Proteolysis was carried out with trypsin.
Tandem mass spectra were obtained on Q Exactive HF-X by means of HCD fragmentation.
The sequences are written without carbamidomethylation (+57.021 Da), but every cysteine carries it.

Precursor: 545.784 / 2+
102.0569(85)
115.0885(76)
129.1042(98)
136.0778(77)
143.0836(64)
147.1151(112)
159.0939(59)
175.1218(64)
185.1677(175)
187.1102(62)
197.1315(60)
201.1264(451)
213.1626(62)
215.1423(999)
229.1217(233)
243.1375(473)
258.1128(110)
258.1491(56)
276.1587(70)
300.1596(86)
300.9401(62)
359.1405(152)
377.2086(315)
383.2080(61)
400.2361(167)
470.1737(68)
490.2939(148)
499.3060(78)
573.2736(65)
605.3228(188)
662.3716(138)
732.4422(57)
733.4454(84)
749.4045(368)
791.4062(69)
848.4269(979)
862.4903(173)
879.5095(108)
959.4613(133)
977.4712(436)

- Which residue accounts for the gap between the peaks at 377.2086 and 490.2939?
  Spacing 113.0853 -> leucine or isoleucine (L/I), residue mass 113.0841.

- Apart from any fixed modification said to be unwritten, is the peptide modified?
  No reportable modification.

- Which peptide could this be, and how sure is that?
  1. IEGWDITEK (99%)

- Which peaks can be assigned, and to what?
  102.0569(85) [imm(E)]
115.0885(76) [n/a]
129.1042(98) [y1-H2O]
136.0778(77) [n/a]
143.0836(64) [n/a]
147.1151(112) [y1]
159.0939(59) [imm(W)]
175.1218(64) [n/a]
185.1677(175) [n/a]
187.1102(62) [n/a]
197.1315(60) [n/a]
201.1264(451) [int(DI-CO)]
213.1626(62) [n/a]
215.1423(999) [a2]
229.1217(233) [int(DI)]
243.1375(473) [b2]
258.1128(110) [n/a]
258.1491(56) [y2-H2O]
276.1587(70) [y2]
300.1596(86) [b3]
300.9401(62) [n/a]
359.1405(152) [int(GWD)]
377.2086(315) [y3]
383.2080(61) [n/a]
400.2361(167) [n/a]
470.1737(68) [n/a]
490.2939(148) [y4]
499.3060(78) [n/a]
573.2736(65) [n/a]
605.3228(188) [y5]
662.3716(138) [n/a]
732.4422(57) [n/a]
733.4454(84) [n/a]
749.4045(368) [n/a]
791.4062(69) [y6]
848.4269(979) [y7]
862.4903(173) [n/a]
879.5095(108) [n/a]
959.4613(133) [y8-H2O]
977.4712(436) [y8]

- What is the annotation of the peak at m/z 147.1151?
  m/z 147.1151, ion y1, the last residue (K), charge 1+.

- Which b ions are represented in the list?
  b2 and b3.

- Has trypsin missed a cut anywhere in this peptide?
  Count: 0.